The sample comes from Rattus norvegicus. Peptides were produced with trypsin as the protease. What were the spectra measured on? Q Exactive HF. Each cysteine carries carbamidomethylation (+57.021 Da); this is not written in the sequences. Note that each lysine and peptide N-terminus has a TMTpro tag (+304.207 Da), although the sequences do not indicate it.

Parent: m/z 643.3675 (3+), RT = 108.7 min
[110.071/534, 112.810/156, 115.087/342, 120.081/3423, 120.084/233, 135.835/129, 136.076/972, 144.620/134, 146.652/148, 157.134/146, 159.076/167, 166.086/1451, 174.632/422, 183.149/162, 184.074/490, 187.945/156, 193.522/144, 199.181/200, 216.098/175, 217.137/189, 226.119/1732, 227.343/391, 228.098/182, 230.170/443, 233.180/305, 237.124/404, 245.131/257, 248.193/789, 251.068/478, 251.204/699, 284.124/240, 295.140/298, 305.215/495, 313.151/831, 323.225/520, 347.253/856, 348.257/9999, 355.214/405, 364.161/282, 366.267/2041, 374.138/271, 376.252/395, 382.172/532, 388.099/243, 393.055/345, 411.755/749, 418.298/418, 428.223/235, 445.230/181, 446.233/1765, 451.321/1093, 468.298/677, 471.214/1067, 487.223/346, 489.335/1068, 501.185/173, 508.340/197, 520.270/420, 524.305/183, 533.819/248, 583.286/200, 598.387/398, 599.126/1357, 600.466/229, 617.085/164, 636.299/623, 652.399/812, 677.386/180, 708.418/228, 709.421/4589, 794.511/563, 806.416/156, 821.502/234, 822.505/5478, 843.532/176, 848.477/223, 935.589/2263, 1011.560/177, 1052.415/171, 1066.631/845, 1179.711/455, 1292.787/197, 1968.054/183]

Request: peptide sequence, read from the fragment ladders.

Precursor: m/z 643.3675; charge: 3+; neutral mass: 1927.081 Da.

The y ladder begins at 19.018 (water plus a proton) and is read from the C-terminus:
y1 166.086: +147.068 = F
y2 237.124: +71.038 = A
y? 636.299: +399.175 = an unassigned stretch
The gap from the last y ion to the whole peptide (MH+) is 1291.79, which corresponds to an unassigned stretch

Starting from a proton (1.007), the b series reads from the N-terminus:
b1 376.252: +375.245 = A with the terminal +304.21
b2 489.335: +113.083 = L/I
b3 652.399: +163.064 = Y
b4 709.421: +57.022 = G
b5 822.505: +113.084 = L/I
b6 935.589: +113.084 = L/I
b7 1066.631: +131.042 = M
b8 1179.711: +113.080 = L/I
b9 1292.787: +113.076 = L/I

The steps fix ALYGLLMLL[399.175]AF, where a mass stands for residues that they leave open. Each L may be isoleucine.

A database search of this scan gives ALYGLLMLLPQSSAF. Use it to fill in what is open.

399.175: PQSS, 399.175 by calculation
Total: 1927.081 Da calculated, 1927.081 Da from the precursor.

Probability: 0.99
Marked peaks: {"imm F": 120.081, "imm Y": 136.076, "internal-SA": 159.076, "y1": 166.086, "internal-QS": 216.098, "internal-LM-28": 217.137, "internal-PQ": 226.119, "y2": 237.124, "internal-LM": 245.131, "internal-PQS-18": 295.140, "cleaved tag": 305.215, "internal-PQS": 313.151, "a1": 348.257, "b1": 376.252, "b2": 489.335, "y6": 636.299, "b3": 652.399, "b4": 709.421, "a5": 794.511, "b5": 822.505, "b6": 935.589, "b7": 1066.631, "b8": 1179.711, "b9": 1292.787}